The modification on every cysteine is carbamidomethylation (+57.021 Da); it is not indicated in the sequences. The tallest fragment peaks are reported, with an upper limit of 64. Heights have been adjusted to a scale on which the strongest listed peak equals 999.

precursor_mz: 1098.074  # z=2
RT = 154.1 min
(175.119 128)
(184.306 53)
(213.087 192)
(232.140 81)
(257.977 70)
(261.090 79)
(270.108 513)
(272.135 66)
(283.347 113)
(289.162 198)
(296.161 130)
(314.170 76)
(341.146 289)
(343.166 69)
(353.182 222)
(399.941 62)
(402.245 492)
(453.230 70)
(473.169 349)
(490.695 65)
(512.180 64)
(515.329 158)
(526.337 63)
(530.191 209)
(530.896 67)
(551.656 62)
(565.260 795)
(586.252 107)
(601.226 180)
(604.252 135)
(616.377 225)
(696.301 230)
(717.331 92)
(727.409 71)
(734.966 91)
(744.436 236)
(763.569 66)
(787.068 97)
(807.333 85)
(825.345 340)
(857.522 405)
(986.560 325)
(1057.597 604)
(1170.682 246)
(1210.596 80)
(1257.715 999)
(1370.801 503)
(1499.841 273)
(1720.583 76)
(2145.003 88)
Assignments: 1257.72 y11 | 565.26 b6 | 1057.60 y9 | 270.11 internal GPD | 1370.80 y12 | 402.25 y3 | 857.52 y7 | 473.17 internal PDME | 825.35 b8 | 986.56 y8 | 341.15 internal AGPD | 1499.84 y13 | 1170.68 y10 | 744.44 y6 | 696.30 b7 | 616.38 y5 | 353.18 b4 | 289.16 y2 | 213.09 internal PD | 515.33 y4 | 296.16 b3 | 175.12 y1 | 586.25 internal PDMEI | 807.33 b8-H2O | 261.09 internal ME | 314.17 internal LAE | 727.41 y6-NH3 | 272.14 y2-NH3
Putative peptide: [Gln->pyro-Glu]-QLAGPDMEISLAELQTILNR
Probability: 99%
PTMs: cyclisation to pyroglutamate on the N-terminus
Elemental formula: C95H159N25O32S
Backbone bonds with an ion: 16 of 19
Organism: Dicentrarchus labrax
Residues the ladder does not order: Q1-A3, P5-D6

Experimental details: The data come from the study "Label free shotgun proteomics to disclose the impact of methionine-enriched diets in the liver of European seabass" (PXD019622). Sample species: Dicentrarchus labrax. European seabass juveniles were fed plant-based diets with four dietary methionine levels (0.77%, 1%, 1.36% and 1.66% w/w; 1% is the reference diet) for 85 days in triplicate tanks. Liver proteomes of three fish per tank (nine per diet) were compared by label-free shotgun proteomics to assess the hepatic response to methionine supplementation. Sample conditions: material: liver; time: 85 days of feeding. Digest: trypsin. The instrument was Q Exactive.